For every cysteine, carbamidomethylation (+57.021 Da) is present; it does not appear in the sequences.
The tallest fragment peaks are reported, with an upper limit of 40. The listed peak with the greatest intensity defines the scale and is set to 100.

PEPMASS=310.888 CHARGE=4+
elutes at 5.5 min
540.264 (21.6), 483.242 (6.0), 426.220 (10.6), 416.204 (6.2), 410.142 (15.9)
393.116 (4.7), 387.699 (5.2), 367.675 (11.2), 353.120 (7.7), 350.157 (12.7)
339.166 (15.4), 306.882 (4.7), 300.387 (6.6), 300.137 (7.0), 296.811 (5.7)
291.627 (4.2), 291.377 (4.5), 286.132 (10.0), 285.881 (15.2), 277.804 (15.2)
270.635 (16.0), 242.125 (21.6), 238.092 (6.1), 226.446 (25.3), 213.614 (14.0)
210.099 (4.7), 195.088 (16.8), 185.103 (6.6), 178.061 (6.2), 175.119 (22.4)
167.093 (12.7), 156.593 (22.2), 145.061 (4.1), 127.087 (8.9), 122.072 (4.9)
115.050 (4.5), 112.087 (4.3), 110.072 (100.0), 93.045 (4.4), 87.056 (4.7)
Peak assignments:
ion	m/z
imm(H)	110.072
y7(3+)	226.446
y1	175.119
y2(2+)	156.593
y6	540.264
y5(2+)	242.125
internal-GH	195.088
y6(2+)	270.635
b4	410.142
y7(2+)	339.166
y12(4+)	285.881
y9(3+)	277.804
y4(2+)	213.614
internal-GH-28	167.093
y8(2+)	367.675
y4	426.220
y12(4+) M+1	286.132
b3	353.120
y3(2+)	185.103
y9(2+)	416.204
b2	238.092
y5	483.242
y10(3+)	296.811
a2	210.099
internal-GG-28	87.056
internal-GG	115.050
imm(R-17)	112.087
Hits:
  [Carbamyl]-GHDGPGHGGGGHR (99%)
Molecular formula: C48H69N23O17; Calculated mass: 1239.5242 Da; Share of listed intensity explained: 84%; Neutral mass: 1239.523 Da

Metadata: Organism of origin: Homo sapiens. The proteins had been digested by trypsin. Precursor fragmentation: HCD.